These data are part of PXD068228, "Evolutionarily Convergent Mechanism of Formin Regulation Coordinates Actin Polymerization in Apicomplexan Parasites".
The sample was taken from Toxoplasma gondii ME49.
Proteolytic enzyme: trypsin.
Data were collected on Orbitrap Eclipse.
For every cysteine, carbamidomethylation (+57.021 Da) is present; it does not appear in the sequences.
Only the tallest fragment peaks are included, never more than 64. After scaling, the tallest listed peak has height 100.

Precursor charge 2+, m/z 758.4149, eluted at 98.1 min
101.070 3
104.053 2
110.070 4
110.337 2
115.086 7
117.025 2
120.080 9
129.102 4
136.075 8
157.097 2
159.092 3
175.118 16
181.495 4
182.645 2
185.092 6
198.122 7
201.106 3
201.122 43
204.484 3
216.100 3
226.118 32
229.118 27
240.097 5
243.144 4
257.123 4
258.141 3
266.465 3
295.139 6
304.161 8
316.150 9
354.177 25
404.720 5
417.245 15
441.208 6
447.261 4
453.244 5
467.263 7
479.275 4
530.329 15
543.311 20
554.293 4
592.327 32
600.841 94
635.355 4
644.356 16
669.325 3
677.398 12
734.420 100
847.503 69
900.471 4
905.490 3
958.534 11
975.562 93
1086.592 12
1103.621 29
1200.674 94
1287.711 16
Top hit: DLSPQQLGFLLER
Est. probability: 99%
Modifications: none
Molecular formula: C68H110N18O21
Calculated mass: 1514.8093 Da
Mass error: +3.9 ppm
Explained intensity: 90%
Bonds covered: 11 of 12
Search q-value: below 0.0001
From protein: RRP12 HEAT domain-containing protein (TGME49_202980, S8GNM8)
Location: 891-903
Species: Toxoplasma gondii
Precursor neutral mass: 1514.815 Da
Ions assigned: 101.07 immonium Q; 120.08 immonium F; 157.10 int. SP-CO; 175.12 y(1); 185.09 int. SP; 198.12 int. PQ-CO; 201.12 a(2); 226.12 int. PQ; 229.12 b(2); 257.12 int. QQ; 304.16 y(2); 316.15 b(3); 354.18 int. PQQ; 417.25 y(3); 441.21 int. SPQQ; 467.26 int. PQQL; 479.28 y(8)-H2O^2+; 530.33 y(4); 543.31 y(9)-H2O^2+; 592.33 y(10)-NH3^2+; 600.84 y(10)^2+; 635.36 y(11)-H2O^2+; 644.36 y(11)^2+; 669.33 b(6); 677.40 y(5); 734.42 y(6); 847.50 y(7); 958.53 y(8)-NH3; 975.56 y(8); 1086.59 y(9)-NH3; 1103.62 y(9); 1200.67 y(10); 1287.71 y(11)